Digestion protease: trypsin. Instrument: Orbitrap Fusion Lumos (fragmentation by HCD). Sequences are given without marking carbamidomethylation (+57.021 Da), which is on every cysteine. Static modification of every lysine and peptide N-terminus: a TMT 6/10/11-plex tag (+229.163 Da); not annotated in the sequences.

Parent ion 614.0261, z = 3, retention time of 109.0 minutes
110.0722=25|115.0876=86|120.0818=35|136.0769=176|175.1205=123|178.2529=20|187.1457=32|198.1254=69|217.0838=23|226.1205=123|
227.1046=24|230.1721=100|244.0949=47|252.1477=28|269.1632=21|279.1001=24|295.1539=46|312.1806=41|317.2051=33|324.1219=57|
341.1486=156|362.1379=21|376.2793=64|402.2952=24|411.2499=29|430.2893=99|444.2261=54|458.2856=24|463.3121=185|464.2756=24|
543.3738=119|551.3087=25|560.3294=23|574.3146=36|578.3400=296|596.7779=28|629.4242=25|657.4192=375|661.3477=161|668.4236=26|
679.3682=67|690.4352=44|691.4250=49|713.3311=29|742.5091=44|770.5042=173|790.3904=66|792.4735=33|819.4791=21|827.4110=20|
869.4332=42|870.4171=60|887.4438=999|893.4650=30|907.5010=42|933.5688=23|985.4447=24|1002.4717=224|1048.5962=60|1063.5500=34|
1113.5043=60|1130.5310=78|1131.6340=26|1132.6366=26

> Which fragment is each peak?
376.2793 y1
463.3121 y2
578.3400 y3
691.4250 y4
792.4735 y5
907.5010 y6
317.2051 b1
430.2893 b2
543.3738 b3
657.4192 b4
770.5042 b5
933.5688 b6
1048.5962 b7
560.3294 y3-H2O
1131.6340 b8-H2O
402.2952 a2
629.4242 a4
742.5091 a5
136.0769 Y immonium
230.1721 cleaved tag
1132.6366 b8-H2O 13C

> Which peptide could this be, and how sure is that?
* SILNLYDTIDSK | confident, 99%

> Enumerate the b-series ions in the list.
b1, b2, b3, b4, b5, b6 and b7.

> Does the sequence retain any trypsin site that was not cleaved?
No missed sites.

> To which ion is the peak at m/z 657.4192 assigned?
Peak m/z 657.4192 -> b4: the first 4 residues (SILN), charge 1+.